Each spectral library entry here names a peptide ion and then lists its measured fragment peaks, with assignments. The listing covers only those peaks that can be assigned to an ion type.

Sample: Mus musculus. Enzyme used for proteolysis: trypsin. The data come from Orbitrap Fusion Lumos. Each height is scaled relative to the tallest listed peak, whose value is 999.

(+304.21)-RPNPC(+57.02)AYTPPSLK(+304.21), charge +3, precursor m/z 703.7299
> 136.075; 197 = imm(Y)
> 185.092; 64 = int PS
> 212.102; 46 = int PN
> 282.142; 62 = int PPS
> 305.214; 223 = cleaved tag
> 329.127; 50 = int PC(+57.02)A
> 385.235; 46 = b4++
> 451.319; 492 = y1
> 461.314; 88 = b1
> 564.403; 209 = y2
> 651.435; 300 = y3
> 655.383; 207 = b3-NH3
> 672.410; 64 = b3
> 748.487; 656 = y4
> 845.539; 699 = y5
> 901.498; 144 = a5
> 929.492; 256 = b5
> 972.535; 455 = a6
> 983.501; 65 = b6-NH3
> 1000.529; 428 = b6
> 1135.598; 507 = a7
> 1163.593; 410 = b7
> 1236.645; 999 = a8
> 1246.629; 412 = b8-H2O
> 1264.640; 521 = b8
> 1630.861; 109 = y12-H2O
Confidence: 0.99

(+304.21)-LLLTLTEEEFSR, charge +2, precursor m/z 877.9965
> 120.080; 839 = imm(F)
> 158.092; 177 = y1-NH3
> 175.118; 582 = y1
> 245.123; 112 = y2-NH3
> 262.150; 104 = y2
> 305.214; 775 = cleaved tag
> 390.303; 343 = a1
> 409.218; 295 = y3
> 418.297; 999 = b1
> 531.381; 479 = b2
> 538.260; 217 = y4
> 644.464; 116 = b3
> 667.303; 213 = y5
> 727.503; 130 = b4-H2O
> 745.515; 119 = b4
> 1010.471; 208 = y8
> 1111.523; 319 = y9
> 1224.607; 304 = y10
> 1337.691; 400 = y11
Confidence: 0.99

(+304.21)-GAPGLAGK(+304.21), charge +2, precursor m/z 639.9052
> 268.165; 131 = int PGL
> 305.214; 462 = cleaved tag
> 334.240; 68 = a1
> 339.202; 83 = int APGL
> 362.235; 869 = b1
> 405.277; 545 = a2
> 433.272; 982 = b2
> 451.319; 514 = y1
> 508.341; 556 = y2
> 579.377; 387 = y3
> 587.346; 294 = b4
> 672.435; 278 = a5
> 692.462; 121 = y4
> 700.430; 381 = b5
> 749.483; 123 = y5
> 771.466; 240 = b6
> 846.535; 999 = y6
> 917.572; 125 = y7
Confidence: 0.99